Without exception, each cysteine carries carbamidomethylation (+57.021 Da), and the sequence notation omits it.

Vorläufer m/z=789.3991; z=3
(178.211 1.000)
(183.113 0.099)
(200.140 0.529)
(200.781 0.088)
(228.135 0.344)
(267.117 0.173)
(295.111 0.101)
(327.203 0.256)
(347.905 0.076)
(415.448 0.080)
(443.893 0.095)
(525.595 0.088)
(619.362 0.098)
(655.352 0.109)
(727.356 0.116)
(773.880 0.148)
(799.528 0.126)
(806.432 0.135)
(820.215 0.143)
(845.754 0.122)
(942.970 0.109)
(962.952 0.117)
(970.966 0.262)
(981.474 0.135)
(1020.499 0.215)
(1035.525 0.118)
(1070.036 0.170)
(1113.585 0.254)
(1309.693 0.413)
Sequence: NIVVGCEN[Deamidated]GLPVHLDESIFRP (0.80)
Observed mass: 2365.175 Da
Fragment ions: 619.36 [y5] | 1113.59 [y9] | 1309.69 [y11] | 655.35 [y11++] | 970.97 [y17++] | 1020.50 [y18++] | 1070.04 [y19++] | 228.14 [b2] | 327.20 [b3] | 200.14 [a2]

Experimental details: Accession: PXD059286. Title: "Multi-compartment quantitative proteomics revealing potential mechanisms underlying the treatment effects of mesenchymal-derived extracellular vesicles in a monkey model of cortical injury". Sample source (organism): Macaca mulatta. Proteins were subjected to digestion with trypsin. Spectra were recorded on Orbitrap Fusion Lumos using HCD fragmentation.